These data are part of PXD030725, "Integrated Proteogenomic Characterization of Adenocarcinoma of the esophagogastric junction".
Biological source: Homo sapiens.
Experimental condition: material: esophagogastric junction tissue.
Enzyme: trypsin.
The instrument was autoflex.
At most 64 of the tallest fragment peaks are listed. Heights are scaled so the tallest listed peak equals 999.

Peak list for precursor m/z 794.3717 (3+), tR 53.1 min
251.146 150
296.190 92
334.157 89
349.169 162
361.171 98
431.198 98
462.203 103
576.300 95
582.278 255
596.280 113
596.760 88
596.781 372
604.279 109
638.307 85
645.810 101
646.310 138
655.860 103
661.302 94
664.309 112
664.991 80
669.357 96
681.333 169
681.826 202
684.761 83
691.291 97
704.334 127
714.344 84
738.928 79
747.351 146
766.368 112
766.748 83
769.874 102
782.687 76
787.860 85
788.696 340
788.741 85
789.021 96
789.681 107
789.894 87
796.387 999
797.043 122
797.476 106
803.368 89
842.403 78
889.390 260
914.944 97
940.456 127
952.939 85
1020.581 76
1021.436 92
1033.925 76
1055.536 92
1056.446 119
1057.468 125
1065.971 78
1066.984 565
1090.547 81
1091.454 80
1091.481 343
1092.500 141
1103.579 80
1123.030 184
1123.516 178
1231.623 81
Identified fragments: y3 +SDK (349.169), y7 (889.390), y9 +AM (1091.481), y17++ (1065.971), b2 +HL (251.146), b5 +SYY (664.309), b7 +LY (940.456), b9++ +NH (596.280), b10++ +V (645.810), b11++ +A (681.333), b15++ (952.939), y17-NH3++ (1057.468), b5-H2O (646.310), precursor-NH3+++ (788.696)
Peptide: HLSYYLYNHVAMWPEQSDK - near certain, 99%
Elemental formula: C110H153N27O31S
Monoisotopic mass: 2380.0947 Da
Bonds covered: 9 of 18
Protein: Leucine--tRNA ligase, cytoplasmic (LARS1, Q9P2J5)
Position in protein: 681-699
Termini: one end was not made by the enzyme
Order not shown by the fragments: H1-L2, S3-Y5, L6-Y7, N8-H9, W13-E15, S17-K19